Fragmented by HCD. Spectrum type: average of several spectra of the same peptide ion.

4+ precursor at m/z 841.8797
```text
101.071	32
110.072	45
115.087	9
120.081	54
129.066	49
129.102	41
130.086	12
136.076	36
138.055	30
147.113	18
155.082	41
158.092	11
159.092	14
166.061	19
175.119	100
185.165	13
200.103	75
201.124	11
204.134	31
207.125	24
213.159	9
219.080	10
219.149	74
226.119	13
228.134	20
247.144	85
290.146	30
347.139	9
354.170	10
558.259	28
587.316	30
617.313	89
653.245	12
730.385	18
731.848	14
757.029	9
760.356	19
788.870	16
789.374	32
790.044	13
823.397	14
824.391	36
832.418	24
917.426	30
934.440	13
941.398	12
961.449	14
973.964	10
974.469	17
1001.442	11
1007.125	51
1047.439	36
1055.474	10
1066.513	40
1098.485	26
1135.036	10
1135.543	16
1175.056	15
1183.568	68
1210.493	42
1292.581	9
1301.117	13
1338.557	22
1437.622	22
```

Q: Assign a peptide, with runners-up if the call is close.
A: GAAM[Oxidation]GC[Carbamidomethyl]SNPHPHGQIWANSFLPNEAEREDR
Confidence in the match: almost certain

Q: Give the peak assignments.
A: 175.119 is y1, 290.146 is y2, 558.259 is y9^2+, 731.848 is y12^2+, 788.870 is y13^2+, 824.391 is y14^2+, 917.426 is y15^2+, 973.964 is y16^2+, 1066.513 is y18^2+, 1135.036 is y19^2+, 757.029 is y19^3+, 1183.568 is y20^2+, 789.374 is y20^3+, 934.440 is y24^3+, 129.066 is b2, 200.103 is b3, 347.139 is b4, 158.092 is y1-NH3, 1098.485 is y9-NH3, 1175.056 is y20-NH3^2+, 101.071 is a2, 219.080 is internal AM[Oxidation], 110.072 is immonium H, 120.081 is immonium F, 159.092 is immonium W, 974.469 is y16^2+ isotope, 1135.543 is y19^2+ isotope

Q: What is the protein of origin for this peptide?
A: Galactose-1-phosphate uridylyltransferase (galT, P09148), residues 155 to 184.

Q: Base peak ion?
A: Peak at m/z 175.119, assigned y1: the last residue (R), charge 1+.

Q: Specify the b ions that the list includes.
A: b2, b3 and b4.

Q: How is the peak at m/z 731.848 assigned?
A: m/z 731.848, ion y12^2+, the last 12 residues (SFLPNEAEREDR), charge 2+.